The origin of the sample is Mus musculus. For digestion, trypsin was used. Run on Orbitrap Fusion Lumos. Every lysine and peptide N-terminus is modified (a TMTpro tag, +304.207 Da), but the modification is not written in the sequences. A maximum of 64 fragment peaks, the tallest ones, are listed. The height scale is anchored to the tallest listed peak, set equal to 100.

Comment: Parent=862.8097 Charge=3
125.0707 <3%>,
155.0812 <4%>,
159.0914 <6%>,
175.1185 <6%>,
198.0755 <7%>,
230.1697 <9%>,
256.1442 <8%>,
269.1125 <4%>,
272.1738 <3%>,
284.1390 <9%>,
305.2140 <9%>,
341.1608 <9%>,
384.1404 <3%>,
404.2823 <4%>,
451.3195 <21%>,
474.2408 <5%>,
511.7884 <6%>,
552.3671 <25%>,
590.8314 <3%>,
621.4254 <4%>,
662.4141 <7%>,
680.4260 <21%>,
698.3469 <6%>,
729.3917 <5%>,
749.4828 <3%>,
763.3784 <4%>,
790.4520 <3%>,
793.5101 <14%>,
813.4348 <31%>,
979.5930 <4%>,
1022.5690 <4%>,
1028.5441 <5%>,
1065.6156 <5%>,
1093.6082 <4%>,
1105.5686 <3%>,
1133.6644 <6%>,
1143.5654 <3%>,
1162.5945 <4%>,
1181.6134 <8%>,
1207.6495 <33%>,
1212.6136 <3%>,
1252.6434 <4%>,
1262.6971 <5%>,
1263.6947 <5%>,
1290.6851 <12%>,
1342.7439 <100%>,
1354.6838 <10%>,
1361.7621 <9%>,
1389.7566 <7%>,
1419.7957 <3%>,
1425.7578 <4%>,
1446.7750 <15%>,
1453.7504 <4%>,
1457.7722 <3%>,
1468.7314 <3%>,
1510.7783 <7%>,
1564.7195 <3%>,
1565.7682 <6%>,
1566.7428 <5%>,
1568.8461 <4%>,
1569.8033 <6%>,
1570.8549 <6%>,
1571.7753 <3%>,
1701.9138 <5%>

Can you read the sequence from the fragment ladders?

Precursor at m/z 862.8097 and 3+, hence neutral mass 2585.407 Da.

y-ion ladder, read starting at the C-terminus, from H2O plus a proton (19.018):
y1 451.3195: +432.3017 = K(+304.21)
y2 552.3671: +101.0476 = T
y3 680.4260: +128.0589 = Q
y4 793.5101: +113.0841 = L/I
y5 979.5930: +186.0829 = W
y7 1133.6644: +154.0714 = possibly G + P (order not shown)
Last y ion to whole peptide (MH+): 1452.75 = a stretch of undetermined residues

For the b series, read from the N-terminus and start from a proton (1.007):
b ion 1022.5690: +1021.5617 = a stretch of undetermined residues
b ion 1093.6082: +71.0392 = A
b ion 1207.6495: +114.0413 = N
b ion 1354.6838: +147.0343 = M(+15.99)
b ion 1453.7504: +99.0666 = V
b ion 1510.7783: +57.0279 = G

Across the two ladders, b 1510.7783 to the complement of y 979.5930: 97.05 = P

Combined: <gap 1021.5617>ANM(ox)VGPWLQTK. These steps give only the mass of each gap. Read L as L or I.

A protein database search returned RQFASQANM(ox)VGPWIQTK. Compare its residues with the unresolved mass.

Gap 1021.5617 -> (tmtpro)-RQFASQ (1021.563)
Whole peptide: calculated 2585.403 Da, measured 2585.407.

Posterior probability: 0.99
Peak annotations: 451.3195 y1 +K, 552.3671 y2 +T, 680.4260 y3 +Q, 793.5101 y4 +I, 979.5930 y5 +W, 1133.6644 y7 +GP, 1022.5690 b6, 511.7884 b6^2, 1093.6082 b7 +A, 1207.6495 b8 +N, 1354.6838 b9 +M(ox), 1453.7504 b10 +V, 1510.7783 b11 +G, 662.4141 y3-H2O, 1361.7621 y9-H2O, 790.4520 b4-NH3, 1290.6851 b9-CH4SO, 1389.7566 b10-CH4SO, 1446.7750 b11-CH4SO, 1065.6156 a7, 1425.7578 a10, 341.1608 internal GPW, 159.0914 immonium W, 305.2140 cleaved tag